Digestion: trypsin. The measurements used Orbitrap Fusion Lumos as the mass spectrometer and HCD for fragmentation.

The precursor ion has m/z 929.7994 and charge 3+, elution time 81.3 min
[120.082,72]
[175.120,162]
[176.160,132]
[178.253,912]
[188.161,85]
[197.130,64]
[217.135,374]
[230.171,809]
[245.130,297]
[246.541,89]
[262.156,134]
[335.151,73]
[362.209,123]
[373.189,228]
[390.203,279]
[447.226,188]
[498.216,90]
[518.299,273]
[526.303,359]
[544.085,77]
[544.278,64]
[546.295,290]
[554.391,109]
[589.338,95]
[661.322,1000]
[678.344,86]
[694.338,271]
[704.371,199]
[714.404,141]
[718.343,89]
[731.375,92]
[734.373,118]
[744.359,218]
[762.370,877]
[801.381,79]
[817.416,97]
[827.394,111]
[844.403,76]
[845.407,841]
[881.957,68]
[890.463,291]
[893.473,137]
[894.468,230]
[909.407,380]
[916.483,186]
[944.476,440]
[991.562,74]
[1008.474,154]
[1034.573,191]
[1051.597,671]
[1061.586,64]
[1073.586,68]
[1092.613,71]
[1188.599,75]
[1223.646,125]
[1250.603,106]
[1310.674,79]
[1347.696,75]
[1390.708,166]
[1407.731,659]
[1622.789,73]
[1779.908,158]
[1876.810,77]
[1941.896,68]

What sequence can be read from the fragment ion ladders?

Charge 3+ and m/z 929.7994 put the neutral mass of the precursor at 2786.376 Da.

The y series is read from the C-terminus and starts from water plus a proton (19.018):
y1 175.120: +156.102 = R
y2 335.151: +160.031 = C(+57.02)
y3 498.216: +163.065 = Y
y5 694.338: +196.122 = tentatively P + V, order unknown
y6 1051.597: +357.259 = K(+229.16)
y8 1223.646: +172.049 = tentatively D + G, order unknown
y9 1310.674: +87.028 = S
y10 1407.731: +97.057 = P
y? 1779.908: +372.177 = a gap consistent with W + W
From the final y ion to the whole peptide (MH+): 1007.48 = residues left unassigned

Here is the b series, read from the N-terminus and starting from a proton (1.007):
b1 390.203: +389.196 = C(+57.02) with the terminal +229.16
b2 447.226: +57.023 = G
b3 546.295: +99.069 = V
b4 661.322: +115.027 = D
b5 762.370: +101.048 = T
b6 909.407: +147.037 = M(+15.99)
b7 1008.474: +99.067 = V

From these steps alone: [+229.1629]-C[+57.0215]GVDTM[+15.9949]V[372.177]PS[172.049]K[+229.1629][196.122]YC[+57.0215]R.

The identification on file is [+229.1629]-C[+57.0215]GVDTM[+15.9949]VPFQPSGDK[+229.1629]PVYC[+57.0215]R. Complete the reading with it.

PFQ weighs 372.180, for the gap of 372.177.
GD weighs 172.048, for the gap of 172.049.
PV weighs 196.121, for the gap of 196.122.
Whole peptide: calculated 2786.360 Da, measured 2786.376.

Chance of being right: 0.99
Ions assigned: 120.082 (immonium F), 175.120 (y1), 197.130 (int(VP)), 217.135 (int(PF-CO)), 230.171 (whole tag), 245.130 (int(PF)), 335.151 (y2), 362.209 (a1), 373.189 (int(PFQ)), 390.203 (b1), 447.226 (b2), 498.216 (y3), 518.299 (a3), 526.303 (y6^2), 546.295 (b3), 554.391 (int(K[+229.1629]PV)), 661.322 (b4), 694.338 (y5), 704.371 (y10^2), 714.404 (int(PSGDK[+229.1629])), 734.373 (a5), 744.359 (b5-H2O), 762.370 (b5), 845.407 (b6-CH4SO), 890.463 (y13^2), 909.407 (b6), 944.476 (b7-CH4SO), 1008.474 (b7), 1034.573 (y6-NH3), 1051.597 (y6), 1188.599 (b9-CH4SO), 1223.646 (y8), 1310.674 (y9), 1390.708 (y10-NH3), 1407.731 (y10), 1779.908 (y13)